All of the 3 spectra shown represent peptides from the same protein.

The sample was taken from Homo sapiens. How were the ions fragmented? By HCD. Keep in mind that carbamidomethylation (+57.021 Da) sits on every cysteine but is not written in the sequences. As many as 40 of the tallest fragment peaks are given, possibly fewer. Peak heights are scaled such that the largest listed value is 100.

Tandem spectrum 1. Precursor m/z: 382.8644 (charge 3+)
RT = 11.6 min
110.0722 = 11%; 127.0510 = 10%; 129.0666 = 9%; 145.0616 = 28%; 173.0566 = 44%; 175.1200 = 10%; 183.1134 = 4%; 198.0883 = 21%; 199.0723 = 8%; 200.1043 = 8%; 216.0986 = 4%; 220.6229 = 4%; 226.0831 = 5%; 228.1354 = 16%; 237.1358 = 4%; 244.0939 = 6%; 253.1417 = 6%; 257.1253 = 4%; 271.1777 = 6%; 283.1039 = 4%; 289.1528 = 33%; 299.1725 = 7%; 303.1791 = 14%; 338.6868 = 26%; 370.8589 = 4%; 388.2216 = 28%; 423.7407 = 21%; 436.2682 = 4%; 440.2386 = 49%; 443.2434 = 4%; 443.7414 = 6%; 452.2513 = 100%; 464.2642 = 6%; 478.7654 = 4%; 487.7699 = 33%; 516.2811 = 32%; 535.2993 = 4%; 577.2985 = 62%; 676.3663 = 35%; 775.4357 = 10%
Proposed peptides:
1. N[+0.9840]GAGAVVHHQR	99%
Peak annotations: 110.0722 [imm(H)], 129.0666 [internal GA], 145.0616 [a2], 173.0566 [b2], 175.1200 [y1], 200.1043 [internal AGA], 216.0986 [a3], 220.6229 [y3^2], 226.0831 [b3-H2O], 228.1354 [internal GAV], 237.1358 [internal VH], 244.0939 [b3], 257.1253 [internal GAGA], 283.1039 [b4-H2O], 289.1528 [y4^2], 299.1725 [internal AGAV], 303.1791 [y2], 338.6868 [y5^2], 388.2216 [y6^2], 423.7407 [y7^2], 440.2386 [y3], 443.7414 [y8-NH3^2], 452.2513 [y8^2], 487.7699 [y9^2], 516.2811 [y10^2], 577.2985 [y4], 676.3663 [y5], 775.4357 [y6]

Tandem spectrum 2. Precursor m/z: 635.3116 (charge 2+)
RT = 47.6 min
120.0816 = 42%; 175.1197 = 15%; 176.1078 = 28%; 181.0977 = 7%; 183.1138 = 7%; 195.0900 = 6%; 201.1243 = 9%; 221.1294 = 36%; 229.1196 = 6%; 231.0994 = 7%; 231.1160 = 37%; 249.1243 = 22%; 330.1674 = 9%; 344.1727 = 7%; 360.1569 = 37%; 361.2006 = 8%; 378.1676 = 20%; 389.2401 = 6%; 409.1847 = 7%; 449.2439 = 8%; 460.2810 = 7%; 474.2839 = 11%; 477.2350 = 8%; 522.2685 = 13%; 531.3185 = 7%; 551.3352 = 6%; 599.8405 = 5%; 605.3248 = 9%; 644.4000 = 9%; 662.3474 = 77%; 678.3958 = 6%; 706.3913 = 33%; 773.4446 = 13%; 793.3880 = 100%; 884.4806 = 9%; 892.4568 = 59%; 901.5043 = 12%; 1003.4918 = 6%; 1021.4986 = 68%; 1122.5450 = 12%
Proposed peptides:
1. FTEVMGMLWR	99%
Peak annotations: 120.0816 [imm(F)], 175.1197 [y1], 201.1243 [internal EV-CO], 221.1294 [a2], 229.1196 [internal EV], 231.0994 [internal TE], 231.1160 [b2-H2O], 249.1243 [b2], 330.1674 [internal TEV], 344.1727 [y2-NH3], 360.1569 [b3-H2O], 361.2006 [y2], 378.1676 [b3], 449.2439 [a4], 474.2839 [y3], 477.2350 [b4], 605.3248 [y4], 662.3474 [y5], 793.3880 [y6], 892.4568 [y7], 1003.4918 [y8-H2O], 1021.4986 [y8], 1122.5450 [y9]

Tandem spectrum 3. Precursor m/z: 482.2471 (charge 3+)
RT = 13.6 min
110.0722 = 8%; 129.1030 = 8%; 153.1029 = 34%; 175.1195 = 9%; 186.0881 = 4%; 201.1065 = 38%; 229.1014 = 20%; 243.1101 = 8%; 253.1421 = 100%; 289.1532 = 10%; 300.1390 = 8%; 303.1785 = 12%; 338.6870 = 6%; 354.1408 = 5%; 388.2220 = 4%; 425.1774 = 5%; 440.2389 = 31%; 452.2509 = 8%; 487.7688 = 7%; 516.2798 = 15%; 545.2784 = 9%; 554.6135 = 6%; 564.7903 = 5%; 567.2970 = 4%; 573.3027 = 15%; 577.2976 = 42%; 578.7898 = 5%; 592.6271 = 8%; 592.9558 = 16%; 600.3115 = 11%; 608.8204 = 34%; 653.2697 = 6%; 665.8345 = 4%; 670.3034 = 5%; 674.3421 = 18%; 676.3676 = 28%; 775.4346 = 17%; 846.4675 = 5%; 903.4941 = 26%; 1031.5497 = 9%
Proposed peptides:
1. PMANGAGAVVHHQR	99%
Peak annotations: 110.0722 [imm(H)], 175.1195 [y1], 186.0881 [internal AN], 201.1065 [a2], 229.1014 [b2], 243.1101 [internal ANG], 289.1532 [y4^2], 300.1390 [b3], 303.1785 [y2], 338.6870 [y5^2], 388.2220 [y6^2], 440.2389 [y3], 452.2509 [y8^2], 487.7688 [y9^2], 516.2798 [y10^2], 564.7903 [y11-NH3^2], 573.3027 [y11^2], 577.2976 [y4], 600.3115 [y12-NH3^2], 608.8204 [y12^2], 653.2697 [b8-NH3], 665.8345 [y13-NH3^2], 670.3034 [b8], 674.3421 [y13^2], 676.3676 [y5], 775.4346 [y6], 846.4675 [y7], 903.4941 [y8], 1031.5497 [y10]

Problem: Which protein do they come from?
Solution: Epsin-3 (EPN3, Q9H201).

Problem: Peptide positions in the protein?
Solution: FTEVMGMLWR (53-62), PMANGAGAVVHHQR (265-278), NGAGAVVHHQR (268-278).

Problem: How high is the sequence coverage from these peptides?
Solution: 4% of the protein: 24 of 632 residues.